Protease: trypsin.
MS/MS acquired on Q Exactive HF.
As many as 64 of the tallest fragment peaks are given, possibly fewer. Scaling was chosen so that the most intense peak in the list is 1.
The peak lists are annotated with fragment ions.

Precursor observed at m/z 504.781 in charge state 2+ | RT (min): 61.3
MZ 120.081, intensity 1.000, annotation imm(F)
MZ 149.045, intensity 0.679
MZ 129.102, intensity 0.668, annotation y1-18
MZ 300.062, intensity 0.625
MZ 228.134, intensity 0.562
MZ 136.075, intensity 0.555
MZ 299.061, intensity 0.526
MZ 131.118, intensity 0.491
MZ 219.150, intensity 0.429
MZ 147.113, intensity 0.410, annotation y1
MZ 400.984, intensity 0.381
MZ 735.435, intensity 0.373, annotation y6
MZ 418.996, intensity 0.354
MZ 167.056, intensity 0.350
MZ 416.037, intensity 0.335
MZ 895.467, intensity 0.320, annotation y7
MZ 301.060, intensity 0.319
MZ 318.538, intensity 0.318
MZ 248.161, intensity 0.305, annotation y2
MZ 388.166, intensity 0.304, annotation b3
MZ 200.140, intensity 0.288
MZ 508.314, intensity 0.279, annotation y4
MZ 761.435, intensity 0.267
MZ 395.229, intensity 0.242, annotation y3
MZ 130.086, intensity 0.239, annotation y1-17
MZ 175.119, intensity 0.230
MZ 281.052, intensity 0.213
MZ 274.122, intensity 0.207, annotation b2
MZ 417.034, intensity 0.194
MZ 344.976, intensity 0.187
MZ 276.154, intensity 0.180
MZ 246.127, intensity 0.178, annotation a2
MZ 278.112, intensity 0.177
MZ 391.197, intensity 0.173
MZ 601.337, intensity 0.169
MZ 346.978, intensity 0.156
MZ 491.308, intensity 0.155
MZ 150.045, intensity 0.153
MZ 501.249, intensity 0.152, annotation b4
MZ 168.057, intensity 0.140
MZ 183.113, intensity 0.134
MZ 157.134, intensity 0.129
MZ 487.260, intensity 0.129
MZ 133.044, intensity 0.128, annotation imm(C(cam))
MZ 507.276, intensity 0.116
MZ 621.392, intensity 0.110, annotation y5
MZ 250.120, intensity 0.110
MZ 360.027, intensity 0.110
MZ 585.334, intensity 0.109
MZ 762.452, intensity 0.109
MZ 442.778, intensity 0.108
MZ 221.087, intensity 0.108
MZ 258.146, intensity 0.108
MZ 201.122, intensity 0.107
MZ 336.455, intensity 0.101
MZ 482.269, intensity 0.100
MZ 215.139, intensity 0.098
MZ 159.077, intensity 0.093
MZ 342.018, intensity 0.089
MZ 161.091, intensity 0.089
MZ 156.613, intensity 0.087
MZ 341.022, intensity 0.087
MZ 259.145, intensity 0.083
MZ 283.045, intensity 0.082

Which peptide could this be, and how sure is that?
1) LC(+57.02)NILFTK	confident